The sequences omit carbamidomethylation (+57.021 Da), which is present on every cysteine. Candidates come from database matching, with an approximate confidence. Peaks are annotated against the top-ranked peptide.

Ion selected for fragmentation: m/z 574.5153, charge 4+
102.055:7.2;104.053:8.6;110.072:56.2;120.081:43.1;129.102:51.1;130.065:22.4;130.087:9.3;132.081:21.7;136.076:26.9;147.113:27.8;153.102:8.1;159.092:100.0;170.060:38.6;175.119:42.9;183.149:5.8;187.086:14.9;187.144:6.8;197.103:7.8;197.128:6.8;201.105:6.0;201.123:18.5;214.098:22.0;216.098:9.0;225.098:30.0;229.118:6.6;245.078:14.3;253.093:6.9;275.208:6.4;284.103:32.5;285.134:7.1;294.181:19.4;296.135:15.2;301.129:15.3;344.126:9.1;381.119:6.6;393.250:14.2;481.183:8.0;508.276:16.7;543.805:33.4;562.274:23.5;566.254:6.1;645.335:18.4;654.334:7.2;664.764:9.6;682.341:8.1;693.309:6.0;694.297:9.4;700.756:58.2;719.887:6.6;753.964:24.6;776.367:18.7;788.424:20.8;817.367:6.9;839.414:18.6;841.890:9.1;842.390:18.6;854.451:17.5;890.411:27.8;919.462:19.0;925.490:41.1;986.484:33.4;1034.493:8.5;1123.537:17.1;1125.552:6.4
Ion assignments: {"147.113": "y1", "294.181": "y2", "393.250": "y3", "197.128": "y3^2", "508.276": "y4", "645.335": "y5", "839.414": "y7", "986.484": "y8", "1123.537": "y9", "562.274": "y9^2", "654.334": "y11^2", "776.367": "y13^2", "841.890": "y14^2", "890.411": "y15^2", "301.129": "b2", "129.102": "y1-H2O", "130.087": "y1-NH3", "284.103": "b2-NH3", "216.098": "internal NT", "225.098": "internal HD-CO", "245.078": "internal DE", "253.093": "internal HD", "285.134": "internal HF", "344.126": "internal PMD", "102.055": "imm E", "104.053": "imm M", "110.072": "imm H", "120.081": "imm F", "159.092": "imm W"}
Interpretation: WNNTPMDEALHFGHHDVFK (99%)
PTMs: none
Matched intensity: 53%
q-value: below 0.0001
Protein: Glutaminase kidney isoform, mitochondrial (GLS, O94925)
Protein positions: 619-637
Residues whose order the peaks leave open: W1-N2, N3-T4, D7-E8, A9-L10, G13-H14

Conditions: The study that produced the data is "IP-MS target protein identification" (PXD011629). The proteins were cleaved with trypsin. Fragmentation by HCD.